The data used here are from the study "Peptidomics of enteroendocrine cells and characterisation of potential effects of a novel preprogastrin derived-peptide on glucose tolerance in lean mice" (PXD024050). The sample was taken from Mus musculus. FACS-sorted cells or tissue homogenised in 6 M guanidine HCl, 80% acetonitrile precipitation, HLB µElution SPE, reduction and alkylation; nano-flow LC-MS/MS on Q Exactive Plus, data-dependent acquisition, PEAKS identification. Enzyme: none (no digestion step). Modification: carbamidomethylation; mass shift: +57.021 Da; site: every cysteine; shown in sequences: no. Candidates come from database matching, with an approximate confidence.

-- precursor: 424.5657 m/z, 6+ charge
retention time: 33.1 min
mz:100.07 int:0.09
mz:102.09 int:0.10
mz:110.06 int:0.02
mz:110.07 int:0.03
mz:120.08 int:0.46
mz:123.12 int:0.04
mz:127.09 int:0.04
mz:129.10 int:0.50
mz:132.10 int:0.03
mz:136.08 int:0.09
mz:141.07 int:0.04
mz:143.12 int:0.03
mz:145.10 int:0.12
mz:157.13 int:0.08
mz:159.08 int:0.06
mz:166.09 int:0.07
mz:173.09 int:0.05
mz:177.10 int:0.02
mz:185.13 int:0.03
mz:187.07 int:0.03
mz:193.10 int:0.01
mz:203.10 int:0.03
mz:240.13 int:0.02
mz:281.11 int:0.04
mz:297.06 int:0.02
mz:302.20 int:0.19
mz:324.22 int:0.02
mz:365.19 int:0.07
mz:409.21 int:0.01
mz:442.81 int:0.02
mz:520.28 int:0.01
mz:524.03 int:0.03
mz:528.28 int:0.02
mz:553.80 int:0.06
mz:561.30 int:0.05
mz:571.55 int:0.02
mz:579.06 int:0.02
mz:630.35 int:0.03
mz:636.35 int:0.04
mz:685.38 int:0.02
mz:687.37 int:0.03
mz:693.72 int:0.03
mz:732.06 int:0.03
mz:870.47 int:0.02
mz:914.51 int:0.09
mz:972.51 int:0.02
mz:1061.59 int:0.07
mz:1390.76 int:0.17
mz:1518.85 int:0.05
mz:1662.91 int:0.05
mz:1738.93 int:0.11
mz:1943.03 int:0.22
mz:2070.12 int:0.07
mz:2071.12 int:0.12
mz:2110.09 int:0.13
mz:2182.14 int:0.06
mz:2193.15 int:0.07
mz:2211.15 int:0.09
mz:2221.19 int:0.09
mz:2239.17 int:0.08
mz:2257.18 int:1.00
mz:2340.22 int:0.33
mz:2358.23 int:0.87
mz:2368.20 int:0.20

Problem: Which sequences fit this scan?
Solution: LATGEKGFGYKNSKFHRVIKDF
Match confidence: secure, 99%

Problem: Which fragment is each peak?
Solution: 166.09 = y1 +F, 281.11 = y2 +D, 409.21 = y3 +K, 914.51 = y7, 1061.59 = y8 +F, 1390.76 = y11 +NSK, 1518.85 = y12 +K, 561.30 = y13^3 +Y, 1738.93 = y14 +G, 1943.03 = y16 +GF, 2071.12 = y17 +K, 2257.18 = y19 +GE, 2358.23 = y20 +T, 185.13 = b2 +LA, 630.35 = y10-NH3^2, 687.37 = y11-NH3^2, 2182.14 = y18-H2O, 2239.17 = y19-H2O, 2340.22 = y20-H2O, 157.13 = a2, 141.07 = int(TG-H2O), 145.10 = int(AT-CO), 159.08 = int(TG), 173.09 = int(AT), 187.07 = int(GE), 110.07 = immonium H, 120.08 = immonium F, 136.08 = immonium Y

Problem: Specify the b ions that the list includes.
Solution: b2.